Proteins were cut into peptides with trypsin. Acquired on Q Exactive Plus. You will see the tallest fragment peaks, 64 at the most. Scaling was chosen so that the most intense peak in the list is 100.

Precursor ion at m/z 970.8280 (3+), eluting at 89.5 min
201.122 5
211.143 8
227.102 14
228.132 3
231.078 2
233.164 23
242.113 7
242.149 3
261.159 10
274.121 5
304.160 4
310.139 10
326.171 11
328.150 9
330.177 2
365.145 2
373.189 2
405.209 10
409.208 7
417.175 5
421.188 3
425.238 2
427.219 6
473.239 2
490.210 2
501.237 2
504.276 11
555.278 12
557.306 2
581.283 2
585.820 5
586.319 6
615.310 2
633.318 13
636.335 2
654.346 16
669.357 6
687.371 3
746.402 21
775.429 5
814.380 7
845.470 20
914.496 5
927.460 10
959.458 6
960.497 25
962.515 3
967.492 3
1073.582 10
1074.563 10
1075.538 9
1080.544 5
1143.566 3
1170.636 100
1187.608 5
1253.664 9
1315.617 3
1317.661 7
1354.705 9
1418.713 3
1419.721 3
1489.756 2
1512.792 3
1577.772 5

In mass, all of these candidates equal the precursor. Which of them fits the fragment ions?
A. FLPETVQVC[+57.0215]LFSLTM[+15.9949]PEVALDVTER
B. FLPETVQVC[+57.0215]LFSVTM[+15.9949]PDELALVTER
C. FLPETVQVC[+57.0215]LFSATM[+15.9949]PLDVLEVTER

C, which is FLPETVQVC[+57.0215]LFSATM[+15.9949]PLDVLEVTER.

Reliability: confident
Peak labels:
304.160	y2
405.209	y3
504.276	y4
633.318	y5
746.402	y6
845.470	y7
960.497	y8
1073.582	y9
1170.636	y10
585.820	y10^2+
1317.661	y11
1418.713	y12
1489.756	y13
261.159	b2
687.371	b6
914.496	b8
1187.608	b10
615.310	y5-H2O
1253.664	y11-CH4SO
1512.792	y14-CH4SO
669.357	b6-H2O
233.164	a2
201.122	internal-TV
211.143	internal-LP
227.102	internal-PE
228.132	internal-VQ
274.121	internal-C[+57.0215]L
310.139	internal-PET-H2O
326.171	internal-PLD
328.150	internal-PET
373.189	internal-VC[+57.0215]L
421.188	internal-C[+57.0215]LF
425.238	internal-PLDV
427.219	internal-PETV
555.278	internal-PETVQ
654.346	internal-PETVQV
586.319	y10^2+ M+1
1419.721	y12 M+1